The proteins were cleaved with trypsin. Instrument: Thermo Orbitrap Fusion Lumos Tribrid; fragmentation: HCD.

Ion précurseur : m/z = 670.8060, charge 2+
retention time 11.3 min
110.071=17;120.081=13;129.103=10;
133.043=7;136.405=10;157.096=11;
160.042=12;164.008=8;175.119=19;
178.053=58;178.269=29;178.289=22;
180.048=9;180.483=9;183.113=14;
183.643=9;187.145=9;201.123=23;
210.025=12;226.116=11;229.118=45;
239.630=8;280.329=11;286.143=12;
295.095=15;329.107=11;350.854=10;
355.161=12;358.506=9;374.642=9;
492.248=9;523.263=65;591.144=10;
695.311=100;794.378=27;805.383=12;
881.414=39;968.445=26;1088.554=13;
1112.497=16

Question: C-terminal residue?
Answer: R = arginine.

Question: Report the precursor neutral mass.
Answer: Neutral mass: 1339.597 Da; formula: (m/z − 1.00728) × 2.

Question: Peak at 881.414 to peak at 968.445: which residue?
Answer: The spacing comes out at 87.031. That corresponds to serine (S), residue mass 87.032.

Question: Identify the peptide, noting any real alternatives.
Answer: IDGSSSVGDSNFR
Confidence: near certain

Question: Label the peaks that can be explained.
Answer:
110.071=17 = n/a;120.081=13 = imm(F);129.103=10 = int. VG-CO;
133.043=7 = n/a;136.405=10 = n/a;157.096=11 = int. VG;
160.042=12 = n/a;164.008=8 = n/a;175.119=19 = y1;
178.053=58 = n/a;178.269=29 = n/a;178.289=22 = n/a;
180.048=9 = n/a;180.483=9 = n/a;183.113=14 = n/a;
183.643=9 = n/a;187.145=9 = n/a;201.123=23 = a2;
210.025=12 = n/a;226.116=11 = n/a;229.118=45 = b2;
239.630=8 = n/a;280.329=11 = n/a;286.143=12 = b3;
295.095=15 = n/a;329.107=11 = n/a;350.854=10 = n/a;
355.161=12 = b4-H2O;358.506=9 = n/a;374.642=9 = n/a;
492.248=9 = n/a;523.263=65 = y4;591.144=10 = n/a;
695.311=100 = y6;794.378=27 = y7;805.383=12 = n/a;
881.414=39 = y8;968.445=26 = y9;1088.554=13 = n/a;
1112.497=16 = y11